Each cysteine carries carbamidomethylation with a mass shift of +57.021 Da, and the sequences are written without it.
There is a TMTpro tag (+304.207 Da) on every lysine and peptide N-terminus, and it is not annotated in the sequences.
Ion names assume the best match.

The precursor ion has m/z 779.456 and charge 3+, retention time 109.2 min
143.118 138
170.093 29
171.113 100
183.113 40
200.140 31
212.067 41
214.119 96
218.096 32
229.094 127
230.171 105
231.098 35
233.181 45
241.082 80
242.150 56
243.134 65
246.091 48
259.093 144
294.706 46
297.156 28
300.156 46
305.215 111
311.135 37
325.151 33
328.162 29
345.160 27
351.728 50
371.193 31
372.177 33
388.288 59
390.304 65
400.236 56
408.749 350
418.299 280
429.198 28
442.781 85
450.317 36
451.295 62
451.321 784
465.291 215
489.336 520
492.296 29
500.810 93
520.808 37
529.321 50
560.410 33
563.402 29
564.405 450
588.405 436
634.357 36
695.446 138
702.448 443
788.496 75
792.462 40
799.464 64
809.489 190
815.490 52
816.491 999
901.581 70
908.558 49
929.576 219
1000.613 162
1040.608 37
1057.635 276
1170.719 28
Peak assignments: y1+ +K at 451.321, y2+ +I at 564.405, y3+ +M at 695.446, y4+ +N at 809.489, y5+ +V at 908.558, b1+ +L at 418.299, b2+ +A at 489.336, b3+ +V at 588.405, b4+ +N at 702.448, b5+ +N at 816.491, b6+ +I at 929.576, b7+ +A at 1000.613, b8+ +G at 1057.635, b9+ +I at 1170.719, y4-NH3+ at 792.462, b5-NH3+ at 799.464, b8-NH3+ at 1040.608, a1+ at 390.304, a3+ at 560.410, a5+ at 788.496, a6+ at 901.581, int. AV-CO at 143.118, int. AV at 171.113, int. VN at 214.119, int. NM-CO at 218.096, int. NN at 229.094, int. EE-CO at 231.098, int. EE-H2O at 241.082, int. IAG at 242.150, int. IE at 243.134, int. NM at 246.091, int. EE at 259.093, int. GIE at 300.156, int. VNN at 328.162, int. VNM at 345.160, int. AGIE at 371.193, int. IEE at 372.177, int. GIEE at 429.198, intact tag at 305.215
ID: LAVNNIAGIEEVNMIK
Estimated confidence: 99%
Chemical formula: C91[13C]14H180N22[15N]4O30S; Calculated mass: 2335.3430 Da; Explained intensity: 80%; Neutral mass: 2335.346 Da

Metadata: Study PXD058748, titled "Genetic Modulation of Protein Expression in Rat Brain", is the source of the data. The sample was obtained from Rattus norvegicus. Sample details: material: whole brain. The proteins underwent trypsin digestion. Instrument used: Orbitrap Fusion. Fragmentation used: HCD.